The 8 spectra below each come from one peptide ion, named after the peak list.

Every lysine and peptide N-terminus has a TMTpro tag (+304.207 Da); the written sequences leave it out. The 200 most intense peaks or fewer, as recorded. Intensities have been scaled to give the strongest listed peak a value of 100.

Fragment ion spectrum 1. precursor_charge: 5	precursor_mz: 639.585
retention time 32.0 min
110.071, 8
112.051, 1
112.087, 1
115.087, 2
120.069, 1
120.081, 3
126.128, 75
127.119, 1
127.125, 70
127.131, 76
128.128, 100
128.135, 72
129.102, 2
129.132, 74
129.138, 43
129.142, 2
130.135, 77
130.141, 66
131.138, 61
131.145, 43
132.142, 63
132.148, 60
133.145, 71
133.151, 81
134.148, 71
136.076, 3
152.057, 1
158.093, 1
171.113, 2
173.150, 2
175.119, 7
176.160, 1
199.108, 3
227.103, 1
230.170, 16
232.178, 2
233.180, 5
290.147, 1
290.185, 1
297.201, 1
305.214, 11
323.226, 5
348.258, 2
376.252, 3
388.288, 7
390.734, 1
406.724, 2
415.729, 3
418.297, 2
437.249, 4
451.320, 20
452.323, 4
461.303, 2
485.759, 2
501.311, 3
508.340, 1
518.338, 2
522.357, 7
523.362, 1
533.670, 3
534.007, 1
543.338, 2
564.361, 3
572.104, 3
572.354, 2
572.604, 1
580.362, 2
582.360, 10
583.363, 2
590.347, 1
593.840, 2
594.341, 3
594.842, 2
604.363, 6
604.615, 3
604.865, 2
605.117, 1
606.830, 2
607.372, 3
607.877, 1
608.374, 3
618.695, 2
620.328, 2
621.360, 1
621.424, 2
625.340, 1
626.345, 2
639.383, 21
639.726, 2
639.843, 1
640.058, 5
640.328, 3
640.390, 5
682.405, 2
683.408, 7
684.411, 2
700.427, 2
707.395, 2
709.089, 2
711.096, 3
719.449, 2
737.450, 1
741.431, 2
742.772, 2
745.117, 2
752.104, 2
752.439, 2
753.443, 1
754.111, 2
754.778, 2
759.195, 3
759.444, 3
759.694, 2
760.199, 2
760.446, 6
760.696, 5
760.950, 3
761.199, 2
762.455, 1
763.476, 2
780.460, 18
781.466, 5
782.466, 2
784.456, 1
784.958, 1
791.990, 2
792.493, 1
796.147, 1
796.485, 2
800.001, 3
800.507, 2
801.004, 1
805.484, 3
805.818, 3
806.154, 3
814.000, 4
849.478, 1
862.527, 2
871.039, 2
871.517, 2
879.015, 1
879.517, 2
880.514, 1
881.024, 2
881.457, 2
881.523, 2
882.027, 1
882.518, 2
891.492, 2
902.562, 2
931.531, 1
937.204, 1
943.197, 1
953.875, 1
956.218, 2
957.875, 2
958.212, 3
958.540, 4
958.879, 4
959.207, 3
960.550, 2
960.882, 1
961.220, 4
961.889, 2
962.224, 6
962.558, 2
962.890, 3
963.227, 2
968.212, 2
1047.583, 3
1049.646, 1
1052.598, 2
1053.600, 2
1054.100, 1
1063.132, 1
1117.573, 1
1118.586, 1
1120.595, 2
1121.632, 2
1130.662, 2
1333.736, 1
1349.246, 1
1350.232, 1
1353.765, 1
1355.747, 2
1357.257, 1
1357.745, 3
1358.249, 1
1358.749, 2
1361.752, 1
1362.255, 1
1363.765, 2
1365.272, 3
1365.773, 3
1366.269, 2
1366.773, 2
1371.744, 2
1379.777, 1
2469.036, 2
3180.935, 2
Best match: GRPPKPLGGGTPKEEPTMK, probability 0.99
Modified residues: only the fixed ones; Neutral mass: 3192.889 Da; Residues the ladder does not order: G1-R2, P3-G10
Peak annotations: immonium R-NH3 (112.087), reporter (126.128), reporter (127.119), reporter (127.125), reporter (127.131), reporter (128.128), reporter (128.135), reporter (129.132), reporter (129.138), reporter (129.142), reporter (130.135), reporter (130.141), reporter (131.138), reporter (131.145), reporter (132.142), reporter (132.148), reporter (133.145), reporter (133.151), reporter (134.148), whole tag (305.214), y4++ (390.734), y1 (451.320), y1 isotope (452.323), b2-NH3 (501.311), b2 (518.338), b5-NH3++ (564.361), y2 (582.360), y2 isotope (583.363), y3 (683.408), y3 isotope (684.411), b13+++ (719.449), y4-H2O (762.455), b10++ (763.476), y4 (780.460), y4 isotope (781.466), y4 2nd isotope (782.466), y8++ (784.456), y8++ isotope (784.958), b15+++ (805.484), b15+++ isotope (805.818), b15+++ 2nd isotope (806.154), b11++ (814.000), b12++ (862.527), b17+++ (871.517), y5-H2O (891.492), b18-NH3++ (1363.765)

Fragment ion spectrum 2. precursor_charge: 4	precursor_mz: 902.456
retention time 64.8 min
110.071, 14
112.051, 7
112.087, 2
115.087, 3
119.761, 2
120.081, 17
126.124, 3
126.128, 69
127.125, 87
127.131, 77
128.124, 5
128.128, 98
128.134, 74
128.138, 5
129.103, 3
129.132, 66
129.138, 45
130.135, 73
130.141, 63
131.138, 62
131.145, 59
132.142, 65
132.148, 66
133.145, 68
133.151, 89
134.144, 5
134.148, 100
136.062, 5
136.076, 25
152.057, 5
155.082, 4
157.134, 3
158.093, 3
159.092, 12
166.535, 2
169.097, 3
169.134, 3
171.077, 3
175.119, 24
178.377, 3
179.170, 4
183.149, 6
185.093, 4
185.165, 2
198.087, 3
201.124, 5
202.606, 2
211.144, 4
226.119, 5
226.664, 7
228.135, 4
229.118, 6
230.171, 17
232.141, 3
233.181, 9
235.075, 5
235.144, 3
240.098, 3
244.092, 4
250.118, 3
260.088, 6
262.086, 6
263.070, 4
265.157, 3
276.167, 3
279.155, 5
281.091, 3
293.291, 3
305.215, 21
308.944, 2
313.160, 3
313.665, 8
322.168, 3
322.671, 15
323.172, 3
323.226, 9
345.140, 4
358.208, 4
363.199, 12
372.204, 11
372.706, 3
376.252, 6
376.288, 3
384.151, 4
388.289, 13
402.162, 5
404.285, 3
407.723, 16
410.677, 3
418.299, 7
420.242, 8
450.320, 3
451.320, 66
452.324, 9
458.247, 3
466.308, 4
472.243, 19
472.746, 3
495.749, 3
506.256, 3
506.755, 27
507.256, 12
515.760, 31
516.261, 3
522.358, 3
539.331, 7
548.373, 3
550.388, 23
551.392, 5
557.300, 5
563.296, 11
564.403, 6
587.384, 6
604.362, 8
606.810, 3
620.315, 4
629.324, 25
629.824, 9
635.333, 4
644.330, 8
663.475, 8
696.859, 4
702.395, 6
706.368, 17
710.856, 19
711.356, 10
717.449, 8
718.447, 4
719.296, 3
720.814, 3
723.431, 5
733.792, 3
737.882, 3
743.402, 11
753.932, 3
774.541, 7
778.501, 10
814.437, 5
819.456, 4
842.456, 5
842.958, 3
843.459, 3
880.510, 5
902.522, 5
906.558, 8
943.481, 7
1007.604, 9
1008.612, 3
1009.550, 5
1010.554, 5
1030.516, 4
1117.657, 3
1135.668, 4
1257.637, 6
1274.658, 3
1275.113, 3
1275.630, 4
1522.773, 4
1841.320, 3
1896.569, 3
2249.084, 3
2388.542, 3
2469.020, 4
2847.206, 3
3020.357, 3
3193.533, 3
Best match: DHSVAESLNYVASWNM(+15.99)SM(+15.99)LQTQDLVK, probability 0.99
Modified residues: oxidation on M16 and oxidation on M18; Neutral mass: 3605.795 Da; Residues the ladder does not order: L8-N9, V11-L19
Peak annotations: immonium H (110.071), reporter (126.124), reporter (126.128), reporter (127.125), reporter (127.131), reporter (128.124), reporter (128.128), reporter (128.134), reporter (128.138), reporter (129.132), reporter (129.138), reporter (130.135), reporter (130.141), reporter (131.138), reporter (131.145), reporter (132.142), reporter (132.148), reporter (133.145), reporter (133.151), reporter (134.144), reporter (134.148), immonium Y (136.076), immonium W (159.092), int. SL (201.124), int. LN (228.135), int. DL (229.118), int. M(+15.99)S (235.075), int. QD (244.092), int. NM(+15.99) (262.086), b2++ (279.155), whole tag (305.215), b3-H2O++ (313.665), b3++ (322.671), b3++ isotope (323.172), int. TQD (345.140), b4-H2O++ (363.199), b4++ (372.204), b4++ isotope (372.706), b5++ (407.723), b1 (420.242), y1 (451.320), y1 isotope (452.324), b6++ (472.243), b6++ isotope (472.746), b7-H2O++ (506.755), b7-H2O++ isotope (507.256), b7++ (515.760), b7++ isotope (516.261), y2 (550.388), y2 isotope (551.392), b2 (557.300), b8-H2O++ (563.296), b9-H2O++ (620.315), b9++ (629.324), b9++ isotope (629.824), b3 (644.330), y3 (663.475), b10++ (710.856), b10++ isotope (711.356), b4 (743.402), y4 (778.501), b5 (814.437), y5 (906.558), b6 (943.481), y6 (1007.604), y6 isotope (1008.612), b7 (1030.516), y7-H2O (1117.657), y7 (1135.668), b9 (1257.637)

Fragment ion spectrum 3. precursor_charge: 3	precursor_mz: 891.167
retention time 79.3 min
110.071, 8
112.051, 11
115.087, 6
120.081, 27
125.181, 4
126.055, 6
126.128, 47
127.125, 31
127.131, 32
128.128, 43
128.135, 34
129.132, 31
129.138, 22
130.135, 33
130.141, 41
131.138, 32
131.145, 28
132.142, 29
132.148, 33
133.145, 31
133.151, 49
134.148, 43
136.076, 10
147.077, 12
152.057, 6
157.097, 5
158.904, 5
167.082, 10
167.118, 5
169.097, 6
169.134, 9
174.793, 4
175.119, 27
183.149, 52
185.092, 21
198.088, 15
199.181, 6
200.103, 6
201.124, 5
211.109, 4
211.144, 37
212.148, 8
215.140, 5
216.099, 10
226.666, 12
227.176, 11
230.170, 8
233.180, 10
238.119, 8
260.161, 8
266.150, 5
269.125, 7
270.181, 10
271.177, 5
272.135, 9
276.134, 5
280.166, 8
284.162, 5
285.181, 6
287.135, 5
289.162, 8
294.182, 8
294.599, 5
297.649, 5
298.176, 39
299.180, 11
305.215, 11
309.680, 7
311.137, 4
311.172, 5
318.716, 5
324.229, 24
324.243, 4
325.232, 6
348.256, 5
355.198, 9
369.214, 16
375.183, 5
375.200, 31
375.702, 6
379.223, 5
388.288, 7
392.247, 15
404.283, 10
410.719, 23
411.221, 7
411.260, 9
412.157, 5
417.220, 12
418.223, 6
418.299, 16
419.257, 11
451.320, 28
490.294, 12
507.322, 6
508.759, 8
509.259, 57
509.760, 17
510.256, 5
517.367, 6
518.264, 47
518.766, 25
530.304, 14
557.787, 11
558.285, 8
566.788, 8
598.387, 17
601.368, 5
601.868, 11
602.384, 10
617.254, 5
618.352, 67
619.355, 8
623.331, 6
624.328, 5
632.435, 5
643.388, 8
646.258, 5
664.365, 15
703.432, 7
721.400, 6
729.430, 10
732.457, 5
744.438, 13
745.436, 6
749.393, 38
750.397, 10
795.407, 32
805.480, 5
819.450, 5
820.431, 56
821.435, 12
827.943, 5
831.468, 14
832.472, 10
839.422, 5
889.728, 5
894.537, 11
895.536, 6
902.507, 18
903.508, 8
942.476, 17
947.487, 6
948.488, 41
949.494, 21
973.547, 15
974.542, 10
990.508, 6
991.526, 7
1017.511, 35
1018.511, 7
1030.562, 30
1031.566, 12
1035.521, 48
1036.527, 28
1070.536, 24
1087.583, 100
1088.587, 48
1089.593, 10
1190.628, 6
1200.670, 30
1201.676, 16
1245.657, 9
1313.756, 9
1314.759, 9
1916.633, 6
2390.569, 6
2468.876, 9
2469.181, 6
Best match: NAQMAQSPILLLGGAASTLLQNR, probability 0.99
Modified residues: only the fixed ones; Neutral mass: 2670.479 Da; Residues the ladder does not order: P8-I9
Peak annotations: reporter (126.128), reporter (127.125), reporter (127.131), reporter (128.128), reporter (128.135), reporter (129.132), reporter (129.138), reporter (130.135), reporter (130.141), reporter (131.138), reporter (131.145), reporter (132.142), reporter (132.148), reporter (133.145), reporter (133.151), reporter (134.148), y1 (175.119), int. GAA (200.103), int. AQS-H2O (269.125), y2-NH3 (272.135), int. SPI-H2O (280.166), int. AQS (287.135), y2 (289.162), int. SPI (298.176), int. SPI isotope (299.180), whole tag (305.215), int. PIL (324.229), int. PIL isotope (325.232), int. SPIL (411.260), y3 (417.220), y3 isotope (418.223), b1 (419.257), b2 (490.294), y4 (530.304), b3 (618.352), b3 isotope (619.355), y5 (643.388), a4 (721.400), y6 (744.438), y6 isotope (745.436), b4 (749.393), b4 isotope (750.397), b5 (820.431), b5 isotope (821.435), y7 (831.468), y7 isotope (832.472), y8 (902.507), y8 isotope (903.508), b6 (948.488), b6 isotope (949.494), y9 (973.547), y9 isotope (974.542), b7-H2O (1017.511), b7-H2O isotope (1018.511), y10 (1030.562), y10 isotope (1031.566), b7 (1035.521), b7 isotope (1036.527), y11 (1087.583), y11 isotope (1088.587), y11 2nd isotope (1089.593), y12 (1200.670), y12 isotope (1201.676), b9 (1245.657), y13 (1313.756), y13 isotope (1314.759)

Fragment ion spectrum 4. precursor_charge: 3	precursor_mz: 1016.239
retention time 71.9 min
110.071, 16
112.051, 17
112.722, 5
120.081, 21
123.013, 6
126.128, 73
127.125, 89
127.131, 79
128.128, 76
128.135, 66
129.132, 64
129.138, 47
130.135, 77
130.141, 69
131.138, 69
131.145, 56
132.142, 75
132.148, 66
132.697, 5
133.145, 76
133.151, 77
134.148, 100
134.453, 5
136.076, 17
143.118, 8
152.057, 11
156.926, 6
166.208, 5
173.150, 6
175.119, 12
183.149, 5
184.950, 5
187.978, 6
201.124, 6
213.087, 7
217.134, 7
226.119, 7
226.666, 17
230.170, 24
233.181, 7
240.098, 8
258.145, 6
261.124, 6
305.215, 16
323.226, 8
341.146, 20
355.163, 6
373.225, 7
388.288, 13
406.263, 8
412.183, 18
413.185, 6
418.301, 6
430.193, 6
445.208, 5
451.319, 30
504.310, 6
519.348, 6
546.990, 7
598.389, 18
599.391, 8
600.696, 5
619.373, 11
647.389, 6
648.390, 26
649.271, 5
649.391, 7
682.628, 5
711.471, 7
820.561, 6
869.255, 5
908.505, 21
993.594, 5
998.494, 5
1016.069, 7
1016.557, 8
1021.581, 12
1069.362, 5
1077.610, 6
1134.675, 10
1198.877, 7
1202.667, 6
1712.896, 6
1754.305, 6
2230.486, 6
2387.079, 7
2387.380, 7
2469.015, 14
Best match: TLEPYILPFM(+15.99)FYNDVKK, probability 0.90
Modified residues: oxidation on M10; Neutral mass: 3045.695 Da; Residues the ladder does not order: P4-Y5, P8-K16
Peak annotations: immonium F (120.081), reporter (126.128), reporter (127.125), reporter (127.131), reporter (128.128), reporter (128.135), reporter (129.132), reporter (129.138), reporter (130.135), reporter (130.141), reporter (131.138), reporter (131.145), reporter (132.142), reporter (132.148), reporter (133.145), reporter (133.151), reporter (134.148), immonium Y (136.076), whole tag (305.215), b1 (406.263), y1 (451.319), b2 (519.348), b3 (648.390), b3 isotope (649.391), b5 (908.505), a6 (993.594), b6 (1021.581), b7 (1134.675)

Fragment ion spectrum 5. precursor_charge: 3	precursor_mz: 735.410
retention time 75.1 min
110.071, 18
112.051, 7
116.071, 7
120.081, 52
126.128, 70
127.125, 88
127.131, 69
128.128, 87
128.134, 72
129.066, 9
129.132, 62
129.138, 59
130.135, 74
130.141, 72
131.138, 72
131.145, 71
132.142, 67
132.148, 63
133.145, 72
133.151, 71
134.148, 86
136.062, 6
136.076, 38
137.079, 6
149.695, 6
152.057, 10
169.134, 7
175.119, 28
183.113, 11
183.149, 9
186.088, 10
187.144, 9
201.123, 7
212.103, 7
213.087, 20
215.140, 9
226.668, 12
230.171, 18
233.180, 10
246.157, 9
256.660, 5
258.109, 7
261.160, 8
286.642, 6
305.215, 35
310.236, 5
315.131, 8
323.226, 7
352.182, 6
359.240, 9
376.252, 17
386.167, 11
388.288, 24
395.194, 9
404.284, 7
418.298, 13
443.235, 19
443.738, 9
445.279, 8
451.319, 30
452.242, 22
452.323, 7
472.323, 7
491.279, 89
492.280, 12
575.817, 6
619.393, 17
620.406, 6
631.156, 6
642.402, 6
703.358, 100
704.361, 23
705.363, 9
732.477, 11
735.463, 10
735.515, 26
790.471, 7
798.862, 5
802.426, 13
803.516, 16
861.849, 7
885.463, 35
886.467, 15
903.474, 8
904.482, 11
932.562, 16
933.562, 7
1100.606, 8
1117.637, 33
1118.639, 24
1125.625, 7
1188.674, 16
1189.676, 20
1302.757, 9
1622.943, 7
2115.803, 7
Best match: ADPDVTLAGQEAIFILAR, probability 0.99
Modified residues: only the fixed ones; Neutral mass: 2203.208 Da; Residues the ladder does not order: P3-D4, G9-Q10
Peak annotations: immonium F (120.081), reporter (126.128), reporter (127.125), reporter (127.131), reporter (128.128), reporter (128.134), int. AG (129.066), reporter (129.132), reporter (129.138), reporter (130.135), reporter (130.141), reporter (131.138), reporter (131.145), reporter (132.142), reporter (132.148), reporter (133.145), reporter (133.151), reporter (134.148), y1 (175.119), int. VT-H2O (183.113), int. GQ (186.088), int. TL-CO (187.144), int. VT (201.123), int. DP (213.087), int. TL (215.140), y2 (246.157), int. QE (258.109), int. IF (261.160), whole tag (305.215), int. GQE (315.131), y3 (359.240), b1 (376.252), int. AGQE (386.167), int. AIFI (445.279), y4 (472.323), b2 (491.279), b2 isotope (492.280), y5 (619.393), b4 (703.358), b4 isotope (704.361), b4 2nd isotope (705.363), y6 (732.477), b5 (802.426), y7 (803.516), b6-H2O (885.463), b6-H2O isotope (886.467), b6 (903.474), y8 (932.562), y8 isotope (933.562), y10-NH3 (1100.606), y10 (1117.637), y10 isotope (1118.639), y11 (1188.674), y11 isotope (1189.676)

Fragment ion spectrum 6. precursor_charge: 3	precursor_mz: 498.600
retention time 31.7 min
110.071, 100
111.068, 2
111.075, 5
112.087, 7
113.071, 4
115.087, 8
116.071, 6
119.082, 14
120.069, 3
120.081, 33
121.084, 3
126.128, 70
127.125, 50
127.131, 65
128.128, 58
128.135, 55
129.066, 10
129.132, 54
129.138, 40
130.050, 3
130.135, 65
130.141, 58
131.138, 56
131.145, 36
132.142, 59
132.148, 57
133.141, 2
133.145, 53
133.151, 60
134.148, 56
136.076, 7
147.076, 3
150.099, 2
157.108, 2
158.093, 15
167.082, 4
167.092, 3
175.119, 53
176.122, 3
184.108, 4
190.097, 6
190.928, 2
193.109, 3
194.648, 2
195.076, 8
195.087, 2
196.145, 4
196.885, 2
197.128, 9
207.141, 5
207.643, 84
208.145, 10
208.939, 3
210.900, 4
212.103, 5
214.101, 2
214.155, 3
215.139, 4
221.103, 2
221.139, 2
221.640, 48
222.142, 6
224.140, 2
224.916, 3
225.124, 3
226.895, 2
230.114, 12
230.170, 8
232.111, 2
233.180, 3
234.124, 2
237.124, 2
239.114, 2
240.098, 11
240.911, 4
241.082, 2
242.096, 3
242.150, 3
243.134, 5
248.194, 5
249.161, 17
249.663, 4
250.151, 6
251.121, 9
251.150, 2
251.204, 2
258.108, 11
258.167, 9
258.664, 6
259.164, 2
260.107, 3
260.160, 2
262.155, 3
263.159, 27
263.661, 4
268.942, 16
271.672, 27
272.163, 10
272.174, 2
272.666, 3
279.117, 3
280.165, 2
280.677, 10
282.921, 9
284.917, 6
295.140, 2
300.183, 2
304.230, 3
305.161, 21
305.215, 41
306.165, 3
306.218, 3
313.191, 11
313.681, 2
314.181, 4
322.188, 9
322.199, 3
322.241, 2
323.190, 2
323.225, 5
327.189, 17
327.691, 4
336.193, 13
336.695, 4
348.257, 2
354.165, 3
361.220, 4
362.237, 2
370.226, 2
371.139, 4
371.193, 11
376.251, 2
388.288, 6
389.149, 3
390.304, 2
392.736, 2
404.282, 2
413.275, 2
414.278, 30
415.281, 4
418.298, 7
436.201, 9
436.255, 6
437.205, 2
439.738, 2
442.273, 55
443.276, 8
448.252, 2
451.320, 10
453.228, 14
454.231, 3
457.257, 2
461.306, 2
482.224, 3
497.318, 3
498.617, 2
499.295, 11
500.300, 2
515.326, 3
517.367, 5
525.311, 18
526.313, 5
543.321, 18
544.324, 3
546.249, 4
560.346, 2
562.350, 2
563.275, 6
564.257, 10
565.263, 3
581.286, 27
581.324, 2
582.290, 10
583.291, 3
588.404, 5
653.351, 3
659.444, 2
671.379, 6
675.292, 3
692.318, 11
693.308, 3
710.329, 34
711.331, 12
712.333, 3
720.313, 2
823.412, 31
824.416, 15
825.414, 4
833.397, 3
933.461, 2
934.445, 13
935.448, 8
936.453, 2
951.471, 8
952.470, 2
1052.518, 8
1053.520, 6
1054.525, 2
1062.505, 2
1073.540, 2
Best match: HTQLEQMFR, probability 0.99
Modified residues: only the fixed ones; Neutral mass: 1492.778 Da; Residues the ladder does not order: none
Peak annotations: immonium H (110.071), immonium H isotope (111.075), immonium R-NH3 (112.087), immonium F (120.081), immonium F isotope (121.084), reporter (126.128), reporter (127.125), reporter (127.131), reporter (128.128), reporter (128.135), reporter (129.132), reporter (129.138), reporter (130.135), reporter (130.141), reporter (131.138), reporter (131.145), reporter (132.142), reporter (132.148), reporter (133.141), reporter (133.145), reporter (133.151), reporter (134.148), y1-H2O (157.108), y1-NH3 (158.093), y1 (175.119), y1 isotope (176.122), int. TQ-H2O (212.103), int. QL-CO (214.155), int. LE-CO (215.139), b1++ (221.640), b1++ isotope (222.142), int. LE-H2O (225.124), int. TQ (230.114), int. QM-CO (232.111), int. EQ-H2O (240.098), int. QL (242.150), int. LE (243.134), int. MF-CO (251.121), int. EQ (258.108), int. QM (260.107), b2-H2O++ (263.159), b2-H2O++ isotope (263.661), b2++ (272.163), b2++ isotope (272.666), int. MF (279.117), y2-NH3 (305.161), whole tag (305.215), y2-NH3 isotope (306.165), whole tag isotope (306.218), y2 (322.188), y2 isotope (323.190), b3-H2O++ (327.189), b3-H2O++ isotope (327.691), b3++ (336.193), b3++ isotope (336.695), int. EQM-H2O (371.139), int. QLE (371.193), int. EQM (389.149), b4++ (392.736), a1 (414.278), a1 isotope (415.281), y3-NH3 (436.201), y3-NH3 isotope (437.205), b1 (442.273), b1 isotope (443.276), b5-H2O++ (448.252), y3 (453.228), y3 isotope (454.231), b5++ (457.257), a2 (515.326), b2-H2O (525.311), b2-H2O isotope (526.313), b2 (543.321), b2 isotope (544.324), y4-H2O (563.275), y4-NH3 (564.257), y4-NH3 isotope (565.263), y4 (581.286), y4 isotope (582.290), y4 2nd isotope (583.291), b3 (671.379), y5-H2O (692.318), y5-NH3 (693.308), y5 (710.329), y5 isotope (711.331), y5 2nd isotope (712.333), y6 (823.412), y6 isotope (824.416), y6 2nd isotope (825.414), y7-H2O (933.461), y7-NH3 (934.445), y7-NH3 isotope (935.448), y7-NH3 2nd isotope (936.453), y7 (951.471), y7 isotope (952.470), y8 (1052.518), y8 isotope (1053.520), y8 2nd isotope (1054.525)

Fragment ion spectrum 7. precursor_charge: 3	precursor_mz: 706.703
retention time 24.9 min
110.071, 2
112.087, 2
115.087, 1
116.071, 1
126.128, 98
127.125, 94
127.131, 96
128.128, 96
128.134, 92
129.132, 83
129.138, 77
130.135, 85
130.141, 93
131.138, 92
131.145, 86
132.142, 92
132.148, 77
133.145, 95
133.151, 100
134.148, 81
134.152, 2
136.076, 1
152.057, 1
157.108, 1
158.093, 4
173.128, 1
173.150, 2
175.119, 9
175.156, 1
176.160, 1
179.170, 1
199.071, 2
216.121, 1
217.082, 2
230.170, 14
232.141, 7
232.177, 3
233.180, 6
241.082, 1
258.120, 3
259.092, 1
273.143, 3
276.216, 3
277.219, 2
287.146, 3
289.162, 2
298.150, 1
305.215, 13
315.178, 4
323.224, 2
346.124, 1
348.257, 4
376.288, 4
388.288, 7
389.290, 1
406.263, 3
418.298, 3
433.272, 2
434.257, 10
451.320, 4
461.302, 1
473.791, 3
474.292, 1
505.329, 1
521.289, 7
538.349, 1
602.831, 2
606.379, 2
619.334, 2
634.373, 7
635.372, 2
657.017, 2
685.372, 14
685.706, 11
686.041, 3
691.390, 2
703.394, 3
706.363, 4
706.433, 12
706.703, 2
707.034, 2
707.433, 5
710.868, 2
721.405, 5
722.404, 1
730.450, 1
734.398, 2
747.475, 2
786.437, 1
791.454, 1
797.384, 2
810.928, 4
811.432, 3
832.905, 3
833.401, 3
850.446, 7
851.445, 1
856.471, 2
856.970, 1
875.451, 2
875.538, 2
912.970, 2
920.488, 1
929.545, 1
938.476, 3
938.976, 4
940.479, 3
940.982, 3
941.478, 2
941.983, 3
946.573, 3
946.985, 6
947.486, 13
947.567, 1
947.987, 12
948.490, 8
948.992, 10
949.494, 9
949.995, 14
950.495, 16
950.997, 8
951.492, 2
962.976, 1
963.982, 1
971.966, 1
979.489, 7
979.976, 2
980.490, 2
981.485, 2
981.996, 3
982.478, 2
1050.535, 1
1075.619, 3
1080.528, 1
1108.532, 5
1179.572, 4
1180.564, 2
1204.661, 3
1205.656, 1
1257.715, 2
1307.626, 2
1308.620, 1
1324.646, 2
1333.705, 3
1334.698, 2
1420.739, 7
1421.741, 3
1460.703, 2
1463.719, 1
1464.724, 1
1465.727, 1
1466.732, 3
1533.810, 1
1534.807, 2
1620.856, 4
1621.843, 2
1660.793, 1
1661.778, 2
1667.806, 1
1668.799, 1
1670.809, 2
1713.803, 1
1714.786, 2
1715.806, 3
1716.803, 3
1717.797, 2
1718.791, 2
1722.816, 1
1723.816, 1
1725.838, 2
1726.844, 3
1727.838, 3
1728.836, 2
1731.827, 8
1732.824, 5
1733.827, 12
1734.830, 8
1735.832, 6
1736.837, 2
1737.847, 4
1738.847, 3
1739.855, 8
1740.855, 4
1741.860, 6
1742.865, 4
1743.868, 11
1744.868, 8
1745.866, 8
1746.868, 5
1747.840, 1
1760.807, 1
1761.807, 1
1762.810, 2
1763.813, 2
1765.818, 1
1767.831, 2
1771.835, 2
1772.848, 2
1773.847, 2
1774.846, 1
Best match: ESLSEEEAQKM(+15.99)GR, probability 0.99
Modified residues: oxidation on M11; Neutral mass: 2117.087 Da; Residues the ladder does not order: K10-M11
Peak annotations: immonium R-NH3 (112.087), reporter (126.128), reporter (127.125), reporter (127.131), reporter (128.128), reporter (128.134), reporter (129.132), reporter (129.138), reporter (130.135), reporter (130.141), reporter (131.138), reporter (131.145), reporter (132.142), reporter (132.148), reporter (133.145), reporter (133.151), reporter (134.148), reporter (134.152), y1-H2O (157.108), y1-NH3 (158.093), y1 (175.119), y2 (232.141), whole tag (305.215), y3-CH4SO (315.178), int. SEE (346.124), a1 (406.263), b1 (434.257), b2 (521.289), a3 (606.379), b3 (634.373), b3 isotope (635.372), prec-CH4SO+++ (685.372), prec-CH4SO+++ isotope (685.706), prec-CH4SO+++ 2nd isotope (686.041), b4-H2O (703.394), prec+++ (706.703), prec+++ isotope (707.034), b4 (721.405), b4 isotope (722.404), y4-CH4SO (747.475), b5 (850.446), b5 isotope (851.445), y5-CH4SO (875.538), y6-CH4SO (946.573), a6 (951.492), b6 (979.489), b6 isotope (980.490), b6 2nd isotope (981.485), y7-CH4SO (1075.619), b7 (1108.532), b8 (1179.572), y8-CH4SO (1204.661), y8-CH4SO isotope (1205.656), b9 (1307.626), b9 isotope (1308.620), y9-CH4SO (1333.705), y9-CH4SO isotope (1334.698), y10-CH4SO (1420.739), y10-CH4SO isotope (1421.741), y10-H2O (1466.732), y11-CH4SO (1533.810), y11-CH4SO isotope (1534.807), y12-CH4SO (1620.856)

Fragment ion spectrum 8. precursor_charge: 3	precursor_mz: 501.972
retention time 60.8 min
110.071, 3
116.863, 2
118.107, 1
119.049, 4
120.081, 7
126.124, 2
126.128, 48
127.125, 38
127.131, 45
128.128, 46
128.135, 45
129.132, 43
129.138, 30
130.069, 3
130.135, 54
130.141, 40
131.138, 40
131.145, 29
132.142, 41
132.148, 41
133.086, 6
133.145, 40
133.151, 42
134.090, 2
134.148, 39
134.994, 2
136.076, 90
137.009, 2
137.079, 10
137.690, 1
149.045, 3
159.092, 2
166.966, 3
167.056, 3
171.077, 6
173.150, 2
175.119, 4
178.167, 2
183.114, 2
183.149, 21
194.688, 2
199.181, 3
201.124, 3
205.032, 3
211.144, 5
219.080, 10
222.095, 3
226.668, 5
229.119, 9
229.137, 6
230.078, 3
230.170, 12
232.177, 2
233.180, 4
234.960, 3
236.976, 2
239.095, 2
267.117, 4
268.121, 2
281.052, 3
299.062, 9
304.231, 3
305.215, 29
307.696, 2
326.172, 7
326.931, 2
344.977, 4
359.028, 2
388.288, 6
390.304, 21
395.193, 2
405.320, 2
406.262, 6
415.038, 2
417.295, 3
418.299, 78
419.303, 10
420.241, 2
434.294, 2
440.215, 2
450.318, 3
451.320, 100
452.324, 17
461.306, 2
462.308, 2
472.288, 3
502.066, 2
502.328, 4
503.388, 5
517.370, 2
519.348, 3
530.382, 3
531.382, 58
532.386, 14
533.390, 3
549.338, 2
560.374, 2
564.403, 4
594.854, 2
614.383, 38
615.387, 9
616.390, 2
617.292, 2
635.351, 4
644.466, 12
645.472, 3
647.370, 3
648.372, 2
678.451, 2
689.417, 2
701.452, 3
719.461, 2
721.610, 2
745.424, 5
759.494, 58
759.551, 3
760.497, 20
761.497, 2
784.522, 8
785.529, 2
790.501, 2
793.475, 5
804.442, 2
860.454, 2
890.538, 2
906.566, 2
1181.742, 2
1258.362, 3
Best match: LLLDMYK, probability 0.99
Modified residues: only the fixed ones; Neutral mass: 1502.894 Da; Residues the ladder does not order: none
Peak annotations: reporter (126.124), reporter (126.128), reporter (127.125), reporter (127.131), reporter (128.128), reporter (128.135), reporter (129.132), reporter (129.138), reporter (130.135), reporter (130.141), reporter (131.138), reporter (131.145), reporter (132.142), reporter (132.148), reporter (133.145), reporter (133.151), reporter (134.148), immonium Y (136.076), immonium Y isotope (137.079), int. LD-CO (201.124), int. LD (229.119), whole tag (305.215), y2++ (307.696), a1 (390.304), b1 (418.299), b1 isotope (419.303), y1-NH3 (434.294), y1 (451.320), y1 isotope (452.324), b2 (531.382), b2 isotope (532.386), b2 2nd isotope (533.390), y2 (614.383), y2 isotope (615.387), y2 2nd isotope (616.390), b3 (644.466), b3 isotope (645.472), y3 (745.424), b4 (759.494), b4 isotope (760.497), b4 2nd isotope (761.497), y4 (860.454), b5 (890.538)

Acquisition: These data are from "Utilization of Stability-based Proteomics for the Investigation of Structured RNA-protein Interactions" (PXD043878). The biological source of the sample is Homo sapiens. Experimental condition: strain: LNCaP; material: nuclear lysate. Proteolytic enzyme: trypsin. Instrument: Orbitrap Exploris 480, HCD.